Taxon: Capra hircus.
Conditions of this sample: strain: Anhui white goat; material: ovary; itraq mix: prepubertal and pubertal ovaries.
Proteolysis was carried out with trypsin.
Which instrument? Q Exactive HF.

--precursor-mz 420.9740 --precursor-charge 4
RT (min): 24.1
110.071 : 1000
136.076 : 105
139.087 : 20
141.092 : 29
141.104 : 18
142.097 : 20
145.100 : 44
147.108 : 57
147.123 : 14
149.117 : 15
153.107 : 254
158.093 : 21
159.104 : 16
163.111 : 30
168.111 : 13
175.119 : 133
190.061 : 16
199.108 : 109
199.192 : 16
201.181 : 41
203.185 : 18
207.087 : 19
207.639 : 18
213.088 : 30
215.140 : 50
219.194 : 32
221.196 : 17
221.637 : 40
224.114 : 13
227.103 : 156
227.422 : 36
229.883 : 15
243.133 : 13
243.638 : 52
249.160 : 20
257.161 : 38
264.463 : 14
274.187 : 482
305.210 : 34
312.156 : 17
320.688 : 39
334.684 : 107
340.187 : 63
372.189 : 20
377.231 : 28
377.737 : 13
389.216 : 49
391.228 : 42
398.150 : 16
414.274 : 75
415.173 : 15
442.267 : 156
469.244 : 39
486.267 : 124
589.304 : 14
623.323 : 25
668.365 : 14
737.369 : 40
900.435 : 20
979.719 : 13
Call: (+304.21)-HPELYNHPDVR
Reliability: 99%
Alternatives: n/a
Modifications: an iTRAQ 8-plex tag on the N-terminus | Precursor error: -1.0 ppm | Explained intensity: 76% | Cleavages seen: 9 of 10 | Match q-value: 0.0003 | Measured neutral mass: 1679.867 Da | Residues the ladder does not order: P2-E3
Assignments:
110.071 : 1000 imm. H
136.076 : 105 imm. Y
139.087 : 20 ?
141.092 : 29 ?
141.104 : 18 ?
142.097 : 20 ?
145.100 : 44 ?
147.108 : 57 ?
147.123 : 14 ?
149.117 : 15 ?
153.107 : 254 ?
158.093 : 21 y1-NH3
159.104 : 16 ?
163.111 : 30 ?
168.111 : 13 ?
175.119 : 133 y1
190.061 : 16 ?
199.108 : 109 internal PE-CO
199.192 : 16 ?
201.181 : 41 ?
203.185 : 18 ?
207.087 : 19 ?
207.639 : 18 ?
213.088 : 30 internal PD
215.140 : 50 internal EL-CO
219.194 : 32 ?
221.196 : 17 ?
221.637 : 40 b1^2+
224.114 : 13 ?
227.103 : 156 internal PE
227.422 : 36 ?
229.883 : 15 ?
243.133 : 13 internal EL
243.638 : 52 y4^2+
249.160 : 20 ?
257.161 : 38 y2-NH3
264.463 : 14 ?
274.187 : 482 y2
305.210 : 34 ?
312.156 : 17 internal PDV
320.688 : 39 ?
334.684 : 107 b3^2+
340.187 : 63 internal PEL
372.189 : 20 y3-NH3
377.231 : 28 ?
377.737 : 13 ?
389.216 : 49 y3
391.228 : 42 b4^2+
398.150 : 16 ?
414.274 : 75 a1
415.173 : 15 internal YNH
442.267 : 156 b1
469.244 : 39 y4-NH3
486.267 : 124 y4
589.304 : 14 b7-H2O^2+
623.323 : 25 y5
668.365 : 14 b3
737.369 : 40 y6
900.435 : 20 y7
979.719 : 13 ?